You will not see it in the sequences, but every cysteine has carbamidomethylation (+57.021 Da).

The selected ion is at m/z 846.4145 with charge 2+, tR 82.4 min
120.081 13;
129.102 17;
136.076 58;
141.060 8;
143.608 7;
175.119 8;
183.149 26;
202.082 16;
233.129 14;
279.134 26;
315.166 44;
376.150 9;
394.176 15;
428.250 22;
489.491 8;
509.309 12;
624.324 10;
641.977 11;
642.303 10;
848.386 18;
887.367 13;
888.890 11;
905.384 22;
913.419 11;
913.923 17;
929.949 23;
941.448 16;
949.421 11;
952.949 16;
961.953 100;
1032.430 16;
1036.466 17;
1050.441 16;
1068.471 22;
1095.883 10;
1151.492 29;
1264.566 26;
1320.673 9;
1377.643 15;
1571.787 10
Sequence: NSLLLDSTPEEVSCK
Chance of being right: 0.99
Modified residues: only the fixed ones | Molecular formula: C70H118N18O28S | Monoisotopic mass: 1690.8084 Da | Mass error: +3.6 ppm | Share of listed intensity explained: 30% | Backbone bonds with an ion: 8 of 14 | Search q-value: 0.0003 | Measured neutral mass: 1690.814 Da | Order taken from the database: N1-S2, P9-V12, S13-K15
Labelled peaks: {"129.10": "y1-H2O", "202.08": "b2", "315.17": "b3", "394.18": "y3", "428.25": "b4", "848.39": "y7", "949.42": "y8", "1036.47": "y9", "1151.49": "y10", "1264.57": "y11", "1377.64": "y12"}

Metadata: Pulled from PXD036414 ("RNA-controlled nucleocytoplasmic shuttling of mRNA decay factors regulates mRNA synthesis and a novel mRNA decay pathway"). This sample is of Saccharomyces cerevisiae origin. Sample details: treatment: anti-FLAG pull-down (bait Xrn1-FLAG); extract: SDS-PAGE in-gel tryptic digest. Digestion was done with trypsin. The instrument was Q Exactive, and the fragmentation method was HCD.